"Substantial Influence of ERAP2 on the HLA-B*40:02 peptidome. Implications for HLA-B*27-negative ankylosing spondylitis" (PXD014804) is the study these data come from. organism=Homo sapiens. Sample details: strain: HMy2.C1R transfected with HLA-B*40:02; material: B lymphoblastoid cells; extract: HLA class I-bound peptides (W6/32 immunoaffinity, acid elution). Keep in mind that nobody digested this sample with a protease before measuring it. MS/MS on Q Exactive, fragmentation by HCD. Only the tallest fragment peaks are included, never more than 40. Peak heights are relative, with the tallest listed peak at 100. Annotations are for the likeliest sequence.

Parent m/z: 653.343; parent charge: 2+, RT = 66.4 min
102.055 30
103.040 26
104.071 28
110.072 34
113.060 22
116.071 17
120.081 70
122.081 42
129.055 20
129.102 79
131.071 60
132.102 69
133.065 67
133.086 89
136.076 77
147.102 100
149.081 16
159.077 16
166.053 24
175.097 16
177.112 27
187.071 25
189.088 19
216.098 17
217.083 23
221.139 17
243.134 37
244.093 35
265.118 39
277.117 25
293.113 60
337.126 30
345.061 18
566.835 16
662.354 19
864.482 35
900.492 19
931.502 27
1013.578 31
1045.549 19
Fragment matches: {"132.102": "y(1)", "900.492": "y(7)", "1013.578": "y(8)", "293.113": "b(2)", "931.502": "b(7)", "1045.549": "b(8)", "243.134": "y(2)-H2O", "265.118": "a(2)", "102.055": "imm(E)", "136.076": "imm(Y)"}
Match: YEIQRQINEL
Assignment confidence: 0.99
Mods: none; Monoisotopic mass: 1304.6725 Da; Intensity explained: 28%; Backbone bonds with an ion: 5 of 9; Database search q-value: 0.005; Source protein: Glutamyl-tRNA(Gln) amidotransferase subunit B, mitochondrial (GATB, O75879); Residues: 294-303; Taxon: Homo sapiens; Residues the ladder does not order: Y1-E2, Q4-I7